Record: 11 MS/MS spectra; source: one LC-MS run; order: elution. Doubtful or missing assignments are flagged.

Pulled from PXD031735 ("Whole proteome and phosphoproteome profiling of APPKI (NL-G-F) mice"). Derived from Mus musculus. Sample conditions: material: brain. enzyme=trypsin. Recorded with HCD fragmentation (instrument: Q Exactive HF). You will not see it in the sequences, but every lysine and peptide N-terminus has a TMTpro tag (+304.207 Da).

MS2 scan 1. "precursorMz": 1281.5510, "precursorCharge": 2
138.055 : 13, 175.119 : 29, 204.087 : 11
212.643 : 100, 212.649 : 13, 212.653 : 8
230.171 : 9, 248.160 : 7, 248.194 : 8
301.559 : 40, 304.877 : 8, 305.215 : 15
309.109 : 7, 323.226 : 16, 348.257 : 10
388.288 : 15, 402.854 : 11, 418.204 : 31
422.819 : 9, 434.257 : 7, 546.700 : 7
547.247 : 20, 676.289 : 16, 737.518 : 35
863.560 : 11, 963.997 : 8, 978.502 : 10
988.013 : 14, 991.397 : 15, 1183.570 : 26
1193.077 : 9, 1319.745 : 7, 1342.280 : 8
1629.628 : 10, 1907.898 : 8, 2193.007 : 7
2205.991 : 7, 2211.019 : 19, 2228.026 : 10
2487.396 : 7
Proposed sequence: KGS(ph)GS(ph)EQEGEEEEGGER
Assignment confidence: very likely
Other contenders: none found
Protein match: RNA polymerase-associated protein CTR9 homolog (Ctr9, Q62018)
Residues: 939-955
Stretches of unproven order: G2-E8, G9-E11, G14-E16
Annotation:
ion	m/z
b1	737.518
y4	418.204
y1	175.119
y5	547.247
y6	676.289
cleaved tag	305.215
y9	991.397
b3-H3PO4	863.560

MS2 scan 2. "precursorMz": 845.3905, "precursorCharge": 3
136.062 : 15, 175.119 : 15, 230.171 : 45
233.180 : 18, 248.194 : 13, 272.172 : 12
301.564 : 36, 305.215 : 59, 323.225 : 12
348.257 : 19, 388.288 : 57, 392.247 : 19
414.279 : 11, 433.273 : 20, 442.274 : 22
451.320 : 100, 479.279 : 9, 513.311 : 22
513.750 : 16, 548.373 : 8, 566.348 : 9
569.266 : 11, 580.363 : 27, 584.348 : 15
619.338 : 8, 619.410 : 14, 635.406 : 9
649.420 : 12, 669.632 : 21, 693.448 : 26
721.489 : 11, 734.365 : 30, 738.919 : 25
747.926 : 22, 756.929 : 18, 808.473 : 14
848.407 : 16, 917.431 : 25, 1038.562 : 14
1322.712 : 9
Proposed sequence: QGEDNS(ph)HTQDTEDLEK
Assignment confidence: likely
Other contenders: QGEDNSHT(ph)QDTEDLEK (long shot)
Same sequence; the site is what is uncertain.
Protein match: Protein LYRIC (Mtdh, Q80WJ7)
Residues: 449-464
Annotation for the leading candidate:
ion	m/z
y1	451.320
cleaved tag	305.215
b4	734.365
y2	580.363
y3	693.448
b6-H3PO4	917.431
b1	433.273
b5	848.407
y6	1038.562
y4	808.473
b3	619.338

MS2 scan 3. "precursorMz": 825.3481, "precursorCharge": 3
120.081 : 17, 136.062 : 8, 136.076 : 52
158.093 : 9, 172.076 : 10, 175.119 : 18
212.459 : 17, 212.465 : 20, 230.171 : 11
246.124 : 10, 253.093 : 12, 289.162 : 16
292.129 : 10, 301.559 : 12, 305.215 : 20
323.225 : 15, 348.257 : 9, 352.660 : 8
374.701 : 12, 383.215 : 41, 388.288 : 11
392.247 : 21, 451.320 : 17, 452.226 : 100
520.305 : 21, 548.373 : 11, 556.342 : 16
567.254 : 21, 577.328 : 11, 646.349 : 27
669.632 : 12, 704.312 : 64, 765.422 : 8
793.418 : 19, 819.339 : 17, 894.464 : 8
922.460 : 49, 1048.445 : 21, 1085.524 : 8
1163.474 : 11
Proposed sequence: SQGS(ph)FEYQDTQDHDYGGR
Assignment confidence: near certain
Other contenders: none found
Protein match: Protein bassoon (Bsn, O88737)
Residues: 1233-1250
Stretches of unproven order: S4-Q8, T10-Q11
Annotation:
ion	m/z
y4	452.226
y6	704.312
imm. Y	136.076
b6-H3PO4	922.460
b4-H3PO4	646.349
b2	520.305
y9	1048.445
b1	392.247
y5	567.254
cleaved tag	305.215
b5-H3PO4	793.418
y1	175.119
y7	819.339
imm. F	120.081
y3	289.162
internal DH	253.093
y10	1163.474
b3	577.328
internal YQ	292.129
y1-NH3	158.093
y6++	352.660
b7-H3PO4	1085.524

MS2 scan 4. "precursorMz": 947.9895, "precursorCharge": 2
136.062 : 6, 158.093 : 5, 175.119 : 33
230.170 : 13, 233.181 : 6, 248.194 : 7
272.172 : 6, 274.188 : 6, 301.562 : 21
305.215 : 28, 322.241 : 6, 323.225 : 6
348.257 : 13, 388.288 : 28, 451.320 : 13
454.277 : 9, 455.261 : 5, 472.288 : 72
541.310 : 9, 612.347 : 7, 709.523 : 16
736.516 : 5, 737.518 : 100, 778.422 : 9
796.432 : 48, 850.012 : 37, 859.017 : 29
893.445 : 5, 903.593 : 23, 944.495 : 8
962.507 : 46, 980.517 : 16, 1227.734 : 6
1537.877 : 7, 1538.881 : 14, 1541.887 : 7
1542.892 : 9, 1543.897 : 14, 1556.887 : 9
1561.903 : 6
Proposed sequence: KPS(ph)PSAS(ph)PTVR
Assignment confidence: near certain
Other contenders: none found
Protein match: MICAL-like protein 1 (Micall1, Q8BGT6)
Residues: 645-655
Stretches of unproven order: P2-S7, P8-T9
Annotation:
ion	m/z
b1	737.518
y4	472.288
y8-H3PO4	796.432
y1	175.119
cleaved tag	305.215
b3-H3PO4	903.593
a1	709.523
y5-H3PO4	541.310
y4-H2O	454.277
y6-H3PO4	612.347
y2	274.188
y4-NH3	455.261
y1-NH3	158.093

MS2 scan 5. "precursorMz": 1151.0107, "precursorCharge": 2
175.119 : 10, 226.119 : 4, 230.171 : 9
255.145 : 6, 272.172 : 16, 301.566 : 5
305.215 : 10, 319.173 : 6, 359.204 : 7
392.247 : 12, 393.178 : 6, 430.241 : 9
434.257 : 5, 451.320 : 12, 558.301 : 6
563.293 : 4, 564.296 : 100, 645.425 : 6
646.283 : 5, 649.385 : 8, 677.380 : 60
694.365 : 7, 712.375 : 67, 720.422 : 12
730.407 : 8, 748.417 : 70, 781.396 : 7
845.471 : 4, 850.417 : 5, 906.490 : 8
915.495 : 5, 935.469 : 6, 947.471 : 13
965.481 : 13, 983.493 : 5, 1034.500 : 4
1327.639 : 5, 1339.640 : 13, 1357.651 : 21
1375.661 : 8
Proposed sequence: SGDLAPPES(ph)PSS(ph)PGQASPR
Assignment confidence: near certain
Other contenders: none found
Protein match: Spermatogenesis-associated protein 2-like protein (Spata2l, Q8BNN1)
Residues: 318-336
Stretches of unproven order: G2-D3, P7-S12, P13-G14
Annotation:
ion	m/z
b3	564.296
b5	748.417
y7	712.375
b4	677.380
y2	272.172
y10-H3PO4	965.481
b1	392.247
a5	720.422
y1	175.119
cleaved tag	305.215
y4	430.241
b5-H2O	730.407
a4	649.385
y3	359.204
y8-H3PO4	781.396
y7-H2O	694.365
y2-NH3	255.145
y5	558.301
b6	845.471

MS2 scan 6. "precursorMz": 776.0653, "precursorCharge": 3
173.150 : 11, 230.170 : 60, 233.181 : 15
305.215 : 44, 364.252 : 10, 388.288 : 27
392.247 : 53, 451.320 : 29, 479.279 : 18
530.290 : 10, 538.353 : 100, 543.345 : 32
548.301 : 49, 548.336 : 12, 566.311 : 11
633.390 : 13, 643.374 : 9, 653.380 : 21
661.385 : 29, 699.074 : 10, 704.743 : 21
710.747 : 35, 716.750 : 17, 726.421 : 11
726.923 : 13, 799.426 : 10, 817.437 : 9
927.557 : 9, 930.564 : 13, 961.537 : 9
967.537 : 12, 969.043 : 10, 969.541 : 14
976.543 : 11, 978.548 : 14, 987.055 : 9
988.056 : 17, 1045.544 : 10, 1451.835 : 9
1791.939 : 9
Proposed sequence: SSSIS(ph)S(ph)IDKDSK
Assignment confidence: very likely
Other contenders: SSS(ph)ISS(ph)IDKDSK (long shot)
Same sequence; the site is what is uncertain.
Protein match: Syntaxin-binding protein 5-like (Stxbp5l, Q5DQR4)
Residues: 817-828
Stretches of unproven order: I4-D8
Annotation for the leading candidate:
ion	m/z
y2	538.353
b1	392.247
b3-H2O	548.301
cleaved tag	305.215
y4++	543.345
y1	451.320
b4-H2O	661.385
y3	653.380
b2	479.279
internal DK	548.336
b3	566.311
a1	364.252

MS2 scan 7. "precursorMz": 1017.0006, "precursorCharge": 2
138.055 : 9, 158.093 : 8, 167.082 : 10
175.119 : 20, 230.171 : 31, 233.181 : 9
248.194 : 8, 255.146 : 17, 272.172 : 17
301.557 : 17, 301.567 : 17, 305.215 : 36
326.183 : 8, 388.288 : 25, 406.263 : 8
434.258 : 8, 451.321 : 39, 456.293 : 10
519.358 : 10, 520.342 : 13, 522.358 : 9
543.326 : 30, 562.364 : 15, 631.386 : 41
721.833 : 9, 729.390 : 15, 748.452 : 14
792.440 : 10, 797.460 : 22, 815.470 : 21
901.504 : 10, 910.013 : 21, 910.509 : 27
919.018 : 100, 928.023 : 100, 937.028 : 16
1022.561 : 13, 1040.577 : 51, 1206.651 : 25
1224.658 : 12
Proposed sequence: TRS(ph)PS(ph)PTLGESLAPR
Assignment confidence: likely
Other contenders: TRS(ph)PSPT(ph)LGESLAPR (long shot)
Same sequence; the site is what is uncertain.
Protein match: Pleckstrin homology-like domain family B member 1 (Phldb1, Q6PDH0)
Residues: 518-532
Annotation for the leading candidate:
ion	m/z
y10	1040.577
b3-H3PO4	631.386
cleaved tag	305.215
y5	543.326
y12-H3PO4	1206.651
y1	175.119
y2-NH3	255.146
y2	272.172
b2	562.364
y7	729.390
y10-H2O	1022.561
y4	456.293
y3-NH3	326.183
b1	406.263
y1-NH3	158.093

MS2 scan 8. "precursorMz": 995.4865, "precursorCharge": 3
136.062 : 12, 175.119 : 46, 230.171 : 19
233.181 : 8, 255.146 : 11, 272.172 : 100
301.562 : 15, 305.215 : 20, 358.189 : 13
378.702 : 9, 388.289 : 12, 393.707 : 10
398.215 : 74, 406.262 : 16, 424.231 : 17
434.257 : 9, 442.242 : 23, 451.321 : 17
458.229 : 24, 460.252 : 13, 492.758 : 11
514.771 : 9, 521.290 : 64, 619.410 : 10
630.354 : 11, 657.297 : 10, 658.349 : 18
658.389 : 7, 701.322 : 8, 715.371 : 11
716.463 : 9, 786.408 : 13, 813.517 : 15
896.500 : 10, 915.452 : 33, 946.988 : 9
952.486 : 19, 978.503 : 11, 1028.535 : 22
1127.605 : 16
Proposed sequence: SSTWSMTAHATTYEAAPTS(ph)APK
Assignment confidence: long shot
Other contenders: SS(ph)TWSMTAHATTYEAAPTSAPK (long shot); SSTWS(ph)MTAHATTYEAAPTSAPK (long shot); SST(ph)WSMTAHATTYEAAPTSAPK (long shot)
Same sequence; the site is what is uncertain.
Annotation for the leading candidate:
ion	m/z
cleaved tag	305.215
y1	451.321
y4	786.408
y6++	492.758
y4++	393.707
y3	619.410

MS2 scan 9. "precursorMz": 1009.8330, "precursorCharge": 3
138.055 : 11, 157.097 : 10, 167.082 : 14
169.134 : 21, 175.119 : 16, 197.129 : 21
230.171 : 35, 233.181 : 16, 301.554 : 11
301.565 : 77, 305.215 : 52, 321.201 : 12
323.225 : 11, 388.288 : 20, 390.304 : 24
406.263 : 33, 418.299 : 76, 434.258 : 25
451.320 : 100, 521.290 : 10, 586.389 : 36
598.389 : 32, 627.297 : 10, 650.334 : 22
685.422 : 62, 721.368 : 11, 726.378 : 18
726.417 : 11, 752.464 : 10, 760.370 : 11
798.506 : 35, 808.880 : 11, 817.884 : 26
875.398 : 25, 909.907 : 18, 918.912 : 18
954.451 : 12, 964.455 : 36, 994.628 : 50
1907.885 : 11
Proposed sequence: ESEAQDS(ph)VSRGSDDSVPVISFK
Assignment confidence: long shot
Other contenders: ESEAQDSVSRGS(ph)DDSVPVISFK (long shot); ESEAQDSVS(ph)RGSDDSVPVISFK (long shot)
Same sequence; the site is what is uncertain.
Protein match: Ribosomal protein S6 kinase delta-1 (Rps6kc1, Q8BLK9)
Residues: 647-668
Annotation for the leading candidate:
ion	m/z
y1	451.320
y3	685.422
cleaved tag	305.215
y6	994.628
b6	964.455
y4	798.506
a1	406.263
y2	598.389
b13-H3PO4++	817.884
b1	434.258
b14-H3PO4++	875.398
b3	650.334
internal VP	197.129
internal VP-CO	169.134
b15-H3PO4++	918.912
b12-H3PO4++	760.370
b4	721.368
b2	521.290

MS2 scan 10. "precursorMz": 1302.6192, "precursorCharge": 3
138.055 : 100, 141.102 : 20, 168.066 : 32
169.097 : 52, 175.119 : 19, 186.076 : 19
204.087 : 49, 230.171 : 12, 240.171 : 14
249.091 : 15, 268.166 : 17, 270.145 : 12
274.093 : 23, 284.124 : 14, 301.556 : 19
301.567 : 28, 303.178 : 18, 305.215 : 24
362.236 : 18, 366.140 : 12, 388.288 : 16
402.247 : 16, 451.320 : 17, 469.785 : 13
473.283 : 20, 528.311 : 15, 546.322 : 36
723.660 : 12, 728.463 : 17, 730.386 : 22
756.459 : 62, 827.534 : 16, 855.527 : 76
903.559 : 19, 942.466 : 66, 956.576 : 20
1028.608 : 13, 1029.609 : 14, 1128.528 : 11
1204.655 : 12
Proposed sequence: GPSPLVTM(ox)TPAVPAVT(ph)PVDEESSDGEPDQEAVQR
Assignment confidence: toss-up
Other contenders: GPSPLVTM(ox)TPAVPAVTPVDEESS(ph)DGEPDQEAVQR (long shot); GPSPLVTM(ox)TPAVPAVTPVDEES(ph)SDGEPDQEAVQR (long shot)
Same sequence; the site is what is uncertain.
Protein match: Serine/threonine-protein kinase SIK3 (Sik3, Q6P4S6)
Residues: 570-603
Annotation for the leading candidate:
ion	m/z
b6	855.527
y8	942.466
b5	756.459
internal PA	169.097
b3	546.322
cleaved tag	305.215
y6	730.386
internal PA-CO	141.102
b7	956.576
y4	473.283
y1	175.119
y2	303.178
b1	362.236
a5	728.463
internal PAV	268.166
y3	402.247
a6	827.534
b3-H2O	528.311
internal TM(ox)	249.091
internal GEP	284.124
internal TPA	270.145
b9	1204.655
y10	1128.528

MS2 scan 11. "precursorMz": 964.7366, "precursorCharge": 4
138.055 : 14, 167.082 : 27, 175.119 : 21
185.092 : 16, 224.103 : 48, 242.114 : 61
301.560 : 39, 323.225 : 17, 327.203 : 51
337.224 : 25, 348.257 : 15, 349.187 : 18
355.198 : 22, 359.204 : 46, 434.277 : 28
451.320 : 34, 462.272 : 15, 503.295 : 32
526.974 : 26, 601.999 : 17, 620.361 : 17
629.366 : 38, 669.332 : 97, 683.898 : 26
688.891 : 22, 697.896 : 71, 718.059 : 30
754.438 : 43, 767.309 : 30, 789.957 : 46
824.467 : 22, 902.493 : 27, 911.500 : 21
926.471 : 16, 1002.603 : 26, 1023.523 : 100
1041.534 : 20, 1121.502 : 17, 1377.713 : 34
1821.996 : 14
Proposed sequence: RLNNLSPASHLAS(ph)SSPPPGLPSGLPSGLPSGS(ph)PSR
Assignment confidence: toss-up
Other contenders: RLNNLSPASHLASSS(ph)PPPGLPSGLPSGLPSGS(ph)PSR (long shot); RLNNLSPASHLASS(ph)SPPPGLPSGLPSGLPSGS(ph)PSR (long shot)
Same sequence; the site is what is uncertain.
Annotation for the leading candidate:
ion	m/z
y11-H3PO4	1023.523
y7-H3PO4	669.332
b10++	697.896
internal PSG	242.114
internal PSG-H2O	224.103
b12++	789.957
y3	359.204
b11++	754.438
b9++	629.366
y15-H3PO4	1377.713
b11+++	503.295
y7	767.309
internal SP-H2O	167.082
b12+++	526.974
b6	1002.603
b13-H3PO4++	824.467
internal GLPS	355.198
b10-H2O++	688.891
y1	175.119
b15-H3PO4++	911.500
internal PPPG	349.187
y11	1121.502
b9-H2O++	620.361
internal SP	185.092
y10-H3PO4	926.471
internal PPPGL	462.272
b15-H3PO4	1821.996